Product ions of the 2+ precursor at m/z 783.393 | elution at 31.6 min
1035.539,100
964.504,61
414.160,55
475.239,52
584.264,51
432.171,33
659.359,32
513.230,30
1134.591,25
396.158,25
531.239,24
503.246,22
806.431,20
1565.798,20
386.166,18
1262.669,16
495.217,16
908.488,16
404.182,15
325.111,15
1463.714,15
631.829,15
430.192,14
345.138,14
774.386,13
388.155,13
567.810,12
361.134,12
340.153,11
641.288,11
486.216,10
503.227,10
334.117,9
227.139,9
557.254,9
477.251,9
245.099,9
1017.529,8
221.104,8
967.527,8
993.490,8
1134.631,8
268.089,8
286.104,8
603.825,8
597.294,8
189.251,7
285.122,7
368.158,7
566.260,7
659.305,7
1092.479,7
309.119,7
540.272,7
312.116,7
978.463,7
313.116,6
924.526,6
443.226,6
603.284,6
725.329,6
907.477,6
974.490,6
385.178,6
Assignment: TSDGAVAGTFAIYHR, probability 0.99
Modified residues: none; Backbone bonds with an ion: 10 of 14; Protein: Sensory/regulatory protein RpfC (CCNA_02752, A0A0H3CD08); Position in protein: 126-140; Observed mass: 1564.771 Da; Order taken from the database: T1-D3, Y13-R15
Peak assignments: 286.10 = b3-H2O, 361.13 = b4, 414.16 = b5-H2O, 432.17 = b5, 475.24 = y3, 503.25 = a6, 513.23 = b6-H2O, 531.24 = b6, 567.81 = y10 2+, 584.26 = b7-H2O, 631.83 = y12 2+, 641.29 = b8-H2O, 659.31 = b8, 659.36 = y5, 774.39 = prec-H2O 2+, 806.43 = y6, 907.48 = y7, 964.50 = y8, 978.46 = b11, 1017.53 = y9-H2O, 1035.54 = y9, 1134.59 = y10, 1262.67 = y12

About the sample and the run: Sample source (organism): Caulobacter vibrioides NA1000. Sample conditions: strain: NA1000; material: whole cells. Digestion enzyme: trypsin. Which instrument? timsTOF Pro.